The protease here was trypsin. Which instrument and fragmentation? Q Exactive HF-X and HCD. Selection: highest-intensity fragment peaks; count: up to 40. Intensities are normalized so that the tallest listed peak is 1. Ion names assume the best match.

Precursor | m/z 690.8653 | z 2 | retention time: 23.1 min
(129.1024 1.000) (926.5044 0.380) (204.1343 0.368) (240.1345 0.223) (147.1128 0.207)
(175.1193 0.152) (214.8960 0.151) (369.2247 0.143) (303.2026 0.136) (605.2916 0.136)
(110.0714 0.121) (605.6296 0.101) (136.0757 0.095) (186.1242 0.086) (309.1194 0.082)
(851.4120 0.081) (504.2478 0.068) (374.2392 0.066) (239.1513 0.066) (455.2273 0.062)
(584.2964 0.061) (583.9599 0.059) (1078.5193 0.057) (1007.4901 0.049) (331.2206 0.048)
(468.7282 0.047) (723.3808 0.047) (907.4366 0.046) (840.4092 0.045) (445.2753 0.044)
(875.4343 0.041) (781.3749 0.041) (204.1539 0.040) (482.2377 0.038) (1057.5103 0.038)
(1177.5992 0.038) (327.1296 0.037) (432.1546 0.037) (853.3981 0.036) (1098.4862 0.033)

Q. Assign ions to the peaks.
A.
129.1024  y1-H2O
147.1128  y1
186.1242  y2-H2O
204.1343  y2
303.2026  y3
309.1194  b3-H2O
327.1296  b3
374.2392  y4
445.2753  y5
455.2273  b4
468.7282  b8^2
482.2377  internal-PQQQ
504.2478  b9^2
926.5044  y9
1007.4901  b9
1078.5193  b10
1177.5992  b11

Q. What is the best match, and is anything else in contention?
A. (-17.03)-QSQKPQQQAAVGK (prob. 0.99)

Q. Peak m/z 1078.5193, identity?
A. Ion: b10. m/z: 1078.5193. Corresponds to the first 10 residues (QSQKPQQQAA), charge 1+.

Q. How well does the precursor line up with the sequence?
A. Since the calculated m/z is 690.8651, the error works out to +0.2 ppm.

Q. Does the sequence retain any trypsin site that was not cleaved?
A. No.